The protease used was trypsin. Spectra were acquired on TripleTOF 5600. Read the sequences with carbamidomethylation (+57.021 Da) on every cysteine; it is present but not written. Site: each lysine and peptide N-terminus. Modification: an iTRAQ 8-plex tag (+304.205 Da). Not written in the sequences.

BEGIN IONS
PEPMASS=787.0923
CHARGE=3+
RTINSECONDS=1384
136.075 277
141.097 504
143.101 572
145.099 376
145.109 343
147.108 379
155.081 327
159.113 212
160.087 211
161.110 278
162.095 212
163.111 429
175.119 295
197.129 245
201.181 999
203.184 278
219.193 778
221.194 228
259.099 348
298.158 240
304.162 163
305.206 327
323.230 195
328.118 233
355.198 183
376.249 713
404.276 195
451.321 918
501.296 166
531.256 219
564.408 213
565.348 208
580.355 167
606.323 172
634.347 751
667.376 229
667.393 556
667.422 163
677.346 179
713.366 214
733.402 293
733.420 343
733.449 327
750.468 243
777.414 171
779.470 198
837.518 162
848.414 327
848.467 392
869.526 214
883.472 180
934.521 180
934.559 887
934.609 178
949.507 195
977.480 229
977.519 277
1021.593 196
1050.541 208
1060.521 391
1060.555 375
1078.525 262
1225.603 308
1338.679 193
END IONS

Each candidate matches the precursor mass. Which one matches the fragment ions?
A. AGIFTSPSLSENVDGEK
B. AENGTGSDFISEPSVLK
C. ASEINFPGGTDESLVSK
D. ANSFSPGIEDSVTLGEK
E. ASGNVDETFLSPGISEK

Selected: E, ASGNVDETFLSPGISEK.

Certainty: 99%
Fragment annotation: 451.321 [y(1)] | 580.355 [y(2)] | 667.393 [y(3)] | 934.559 [y(6)] | 1021.593 [y(7)] | 376.249 [b(1)] | 634.347 [b(4)] | 733.420 [b(5)] | 977.480 [b(7)] | 1078.525 [b(8)] | 1225.603 [b(9)] | 1338.679 [b(10)] | 1060.521 [b(8)-H2O] | 1050.541 [a(8)] | 355.198 [int(LSPG)]